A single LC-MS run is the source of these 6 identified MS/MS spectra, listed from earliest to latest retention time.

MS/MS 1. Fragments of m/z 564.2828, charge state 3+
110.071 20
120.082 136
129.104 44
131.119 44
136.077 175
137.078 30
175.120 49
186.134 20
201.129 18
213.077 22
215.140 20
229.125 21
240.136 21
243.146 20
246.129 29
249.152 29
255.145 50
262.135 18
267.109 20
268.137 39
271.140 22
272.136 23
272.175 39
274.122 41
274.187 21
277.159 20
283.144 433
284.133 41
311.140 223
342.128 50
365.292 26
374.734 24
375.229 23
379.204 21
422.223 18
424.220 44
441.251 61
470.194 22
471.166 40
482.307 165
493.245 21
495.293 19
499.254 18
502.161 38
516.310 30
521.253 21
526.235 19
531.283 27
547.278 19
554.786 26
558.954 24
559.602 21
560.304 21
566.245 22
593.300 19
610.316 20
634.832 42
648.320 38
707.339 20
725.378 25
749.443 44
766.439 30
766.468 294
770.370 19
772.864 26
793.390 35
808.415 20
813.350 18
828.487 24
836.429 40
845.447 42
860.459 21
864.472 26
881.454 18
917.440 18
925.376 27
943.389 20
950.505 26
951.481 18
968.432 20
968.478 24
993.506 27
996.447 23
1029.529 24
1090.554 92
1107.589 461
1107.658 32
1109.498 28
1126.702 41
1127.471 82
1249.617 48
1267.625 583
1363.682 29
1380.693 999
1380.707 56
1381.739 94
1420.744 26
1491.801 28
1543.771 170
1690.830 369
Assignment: FYIC(cam)PEDQRPIPR
Posterior probability: 0.99
Annotated peaks: 120.082 = imm F | 136.077 = imm Y | 137.078 = imm Y M+1 | 175.120 = y1 | 246.129 = internal IC(cam)-CO | 255.145 = y2-NH3 | 272.175 = y2 | 274.122 = internal IC(cam) | 283.144 = a2 | 311.140 = b2 | 342.128 = internal PED | 375.229 = y6-NH3 2+ | 424.220 = b3 | 441.251 = y7 2+ | 482.307 = y4 | 502.161 = internal C(cam)PED | 566.245 = b4-H2O | 749.443 = y6-NH3 | 766.468 = y6 | 864.472 = y7-NH3 | 925.376 = b7 | 993.506 = y8-NH3 | 1090.554 = y9-NH3 | 1107.589 = y9 | 1249.617 = y10-H2O | 1267.625 = y10 | 1363.682 = y11-NH3 | 1380.707 = y11 | 1543.771 = y12 | 1690.830 = precursor

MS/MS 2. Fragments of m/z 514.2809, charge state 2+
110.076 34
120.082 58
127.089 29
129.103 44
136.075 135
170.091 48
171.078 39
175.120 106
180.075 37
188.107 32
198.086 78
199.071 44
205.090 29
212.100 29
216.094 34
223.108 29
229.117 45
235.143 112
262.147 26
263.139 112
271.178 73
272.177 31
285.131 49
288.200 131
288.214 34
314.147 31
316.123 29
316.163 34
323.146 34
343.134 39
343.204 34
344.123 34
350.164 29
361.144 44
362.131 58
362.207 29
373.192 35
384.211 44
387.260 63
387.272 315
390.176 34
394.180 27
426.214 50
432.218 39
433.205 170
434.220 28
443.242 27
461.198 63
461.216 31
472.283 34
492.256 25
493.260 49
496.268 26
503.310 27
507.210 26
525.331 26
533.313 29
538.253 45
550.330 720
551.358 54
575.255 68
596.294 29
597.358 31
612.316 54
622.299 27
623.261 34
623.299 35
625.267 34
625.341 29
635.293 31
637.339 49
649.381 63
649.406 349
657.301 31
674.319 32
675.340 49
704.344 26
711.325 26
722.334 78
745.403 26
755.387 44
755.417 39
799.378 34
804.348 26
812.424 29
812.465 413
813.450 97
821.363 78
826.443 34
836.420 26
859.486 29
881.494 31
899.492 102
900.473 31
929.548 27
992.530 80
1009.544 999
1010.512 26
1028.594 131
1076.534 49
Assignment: QSYVYVLR
Posterior probability: 0.99
Annotated peaks: 136.075 = imm Y | 175.120 = y1 | 188.107 = a2 | 198.086 = b2-H2O | 199.071 = b2-NH3 | 216.094 = b2 | 271.178 = y2-NH3 | 288.200 = y2 | 361.144 = b3-H2O | 362.131 = b3-NH3 | 362.207 = internal VYV | 387.272 = y3 | 461.198 = b4-NH3 | 533.313 = y4-NH3 | 550.330 = y4 | 649.406 = y5 | 812.465 = y6 | 836.420 = b7-NH3 | 881.494 = y7-H2O | 899.492 = y7

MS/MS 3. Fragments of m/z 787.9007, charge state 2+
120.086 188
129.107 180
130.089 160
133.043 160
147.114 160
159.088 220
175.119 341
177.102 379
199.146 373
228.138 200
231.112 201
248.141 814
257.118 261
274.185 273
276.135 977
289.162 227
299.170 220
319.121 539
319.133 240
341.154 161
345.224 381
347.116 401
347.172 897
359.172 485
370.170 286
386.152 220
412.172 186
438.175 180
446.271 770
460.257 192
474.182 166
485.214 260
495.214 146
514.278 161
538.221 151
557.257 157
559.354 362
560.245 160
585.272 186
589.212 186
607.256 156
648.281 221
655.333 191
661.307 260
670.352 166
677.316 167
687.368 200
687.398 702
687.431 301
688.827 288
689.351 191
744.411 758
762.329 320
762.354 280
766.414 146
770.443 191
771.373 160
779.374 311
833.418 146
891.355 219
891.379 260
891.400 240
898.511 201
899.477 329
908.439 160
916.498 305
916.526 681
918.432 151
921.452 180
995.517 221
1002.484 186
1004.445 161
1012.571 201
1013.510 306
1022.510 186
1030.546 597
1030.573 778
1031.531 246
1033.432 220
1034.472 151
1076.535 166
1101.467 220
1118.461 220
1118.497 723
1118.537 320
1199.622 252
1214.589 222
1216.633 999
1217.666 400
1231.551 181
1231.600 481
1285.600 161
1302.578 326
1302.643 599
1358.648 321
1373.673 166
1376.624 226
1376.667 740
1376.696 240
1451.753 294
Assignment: VVC(cam)WNQTQITAVR
Posterior probability: 0.90
Annotated peaks: 133.043 = imm C(cam) | 175.119 = y1 | 199.146 = b2 | 274.185 = y2 | 345.224 = y3 | 359.172 = b3 | 446.271 = y4 | 559.354 = y5 | 770.443 = y7-H2O | 898.511 = y8-H2O | 899.477 = y8-NH3 | 916.526 = y8 | 1012.571 = y9-H2O | 1030.573 = y9 | 1199.622 = y10-NH3 | 1216.633 = y10 | 1358.648 = y11-H2O | 1376.667 = y11

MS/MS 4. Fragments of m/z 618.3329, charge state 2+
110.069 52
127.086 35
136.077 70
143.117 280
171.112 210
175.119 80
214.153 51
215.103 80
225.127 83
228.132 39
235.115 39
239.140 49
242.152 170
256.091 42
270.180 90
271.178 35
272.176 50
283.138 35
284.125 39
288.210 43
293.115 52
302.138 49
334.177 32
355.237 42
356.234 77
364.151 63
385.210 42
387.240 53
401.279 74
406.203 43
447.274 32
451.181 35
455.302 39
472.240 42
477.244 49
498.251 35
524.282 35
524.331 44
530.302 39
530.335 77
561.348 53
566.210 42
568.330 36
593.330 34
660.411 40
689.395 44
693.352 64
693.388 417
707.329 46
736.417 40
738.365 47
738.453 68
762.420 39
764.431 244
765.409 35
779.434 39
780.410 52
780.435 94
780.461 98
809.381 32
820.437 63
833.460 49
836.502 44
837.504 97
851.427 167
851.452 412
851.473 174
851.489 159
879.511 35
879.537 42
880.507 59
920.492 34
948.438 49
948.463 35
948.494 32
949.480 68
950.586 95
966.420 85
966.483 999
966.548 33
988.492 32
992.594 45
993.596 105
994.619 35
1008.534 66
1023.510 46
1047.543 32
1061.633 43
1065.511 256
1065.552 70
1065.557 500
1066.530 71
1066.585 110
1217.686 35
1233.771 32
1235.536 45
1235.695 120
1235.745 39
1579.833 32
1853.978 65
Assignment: AVVDSAYEIIR
Posterior probability: 0.99
Annotated peaks: 136.077 = imm Y | 143.117 = a2 | 171.112 = b2 | 175.119 = y1 | 215.103 = internal VD | 270.180 = b3 | 271.178 = y2-NH3 | 364.151 = internal AYE | 385.210 = b4 | 401.279 = y3 | 451.181 = internal SAYE | 472.240 = b5 | 524.282 = y9-H2O 2+ | 530.335 = y4 | 693.388 = y5 | 764.431 = y6 | 833.460 = y7-H2O | 851.452 = y7 | 948.463 = b9 | 948.494 = y8-H2O | 949.480 = y8-NH3 | 966.483 = y8 | 1047.543 = y9-H2O | 1065.557 = y9

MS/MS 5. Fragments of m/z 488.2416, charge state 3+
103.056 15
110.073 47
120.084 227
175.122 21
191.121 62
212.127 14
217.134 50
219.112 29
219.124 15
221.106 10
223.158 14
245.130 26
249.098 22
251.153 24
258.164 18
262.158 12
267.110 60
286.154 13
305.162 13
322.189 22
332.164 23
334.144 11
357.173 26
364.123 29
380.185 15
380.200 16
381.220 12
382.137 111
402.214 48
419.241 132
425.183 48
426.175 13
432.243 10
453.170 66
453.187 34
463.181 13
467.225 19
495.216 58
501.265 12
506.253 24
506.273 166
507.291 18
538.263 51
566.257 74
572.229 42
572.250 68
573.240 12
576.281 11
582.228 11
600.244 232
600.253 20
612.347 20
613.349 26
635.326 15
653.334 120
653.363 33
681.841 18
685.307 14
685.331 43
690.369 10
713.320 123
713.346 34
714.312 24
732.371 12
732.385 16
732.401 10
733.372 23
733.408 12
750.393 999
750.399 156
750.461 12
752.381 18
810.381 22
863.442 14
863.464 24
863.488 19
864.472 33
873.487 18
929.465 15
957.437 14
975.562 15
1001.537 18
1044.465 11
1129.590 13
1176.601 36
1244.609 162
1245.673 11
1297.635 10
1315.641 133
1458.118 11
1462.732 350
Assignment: FADEHIPFSPFR
Posterior probability: 0.99
Annotated peaks: 110.073 = imm H | 120.084 = imm F | 175.122 = y1 | 191.121 = a2 | 219.112 = b2 | 223.158 = internal HI-CO | 245.130 = y4-NH3 2+ | 249.098 = internal EH-H2O | 251.153 = internal HI | 267.110 = internal EH | 305.162 = y2-NH3 | 322.189 = y2 | 332.164 = internal PFS | 334.144 = b3 | 357.173 = b6 2+ | 382.137 = internal DEH | 402.214 = y3-NH3 | 419.241 = y3 | 432.243 = y7 2+ | 453.170 = internal ADEH | 463.181 = b4 | 506.273 = y4 | 572.250 = a5 | 576.281 = internal PFSPF | 582.228 = b5-H2O | 600.244 = b5 | 635.326 = y5-H2O | 653.334 = y5 | 685.331 = a6 | 713.320 = b6 | 732.385 = y6-H2O | 733.372 = y6-NH3 | 750.393 = y6 | 810.381 = b7 | 863.488 = y7 | 957.437 = b8 | 1044.465 = b9 | 1129.590 = y9 | 1244.609 = y10 | 1297.635 = y11-H2O | 1315.641 = y11

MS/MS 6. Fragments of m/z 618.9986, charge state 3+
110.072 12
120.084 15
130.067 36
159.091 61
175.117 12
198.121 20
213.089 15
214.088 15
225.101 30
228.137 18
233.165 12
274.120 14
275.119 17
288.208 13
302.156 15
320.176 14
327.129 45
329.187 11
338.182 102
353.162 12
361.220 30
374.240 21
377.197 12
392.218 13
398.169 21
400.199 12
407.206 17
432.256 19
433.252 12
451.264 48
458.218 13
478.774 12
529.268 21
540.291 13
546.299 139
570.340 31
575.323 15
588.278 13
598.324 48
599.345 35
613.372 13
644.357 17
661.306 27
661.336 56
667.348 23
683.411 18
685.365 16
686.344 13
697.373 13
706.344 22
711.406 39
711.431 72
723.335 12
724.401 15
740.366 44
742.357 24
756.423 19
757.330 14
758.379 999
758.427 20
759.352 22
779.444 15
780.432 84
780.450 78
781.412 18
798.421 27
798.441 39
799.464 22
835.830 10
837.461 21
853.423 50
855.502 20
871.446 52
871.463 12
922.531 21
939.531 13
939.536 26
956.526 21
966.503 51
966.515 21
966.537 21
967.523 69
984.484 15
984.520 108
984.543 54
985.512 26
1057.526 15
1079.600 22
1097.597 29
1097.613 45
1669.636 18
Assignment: SHLLFISWIPDNASVR
Posterior probability: 0.99
Annotated peaks: 110.072 = imm H | 120.084 = imm F | 159.091 = imm W | 175.117 = y1 | 213.089 = internal PD | 225.101 = b2 | 274.120 = internal SW | 320.176 = b3-H2O | 327.129 = internal PDN | 338.182 = b3 | 361.220 = y3 | 374.240 = internal LLF | 398.169 = internal PDNA | 432.256 = y4 | 433.252 = b4-H2O | 451.264 = b4 | 529.268 = y9 2+ | 546.299 = y5 | 570.340 = a5 | 598.324 = b5 | 661.336 = y6 | 711.431 = b6 | 740.366 = y7-H2O | 758.379 = y7 | 780.432 = b7-H2O | 798.441 = b7 | 871.463 = y8 | 966.515 = b8-H2O | 984.520 = b8 | 1057.526 = y9 | 1079.600 = b9-H2O | 1097.613 = b9

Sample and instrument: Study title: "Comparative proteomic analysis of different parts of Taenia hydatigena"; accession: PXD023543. Species sampled: Taenia hydatigena. Proteins were proteolysed with trypsin. Instrument: TripleTOF 5600.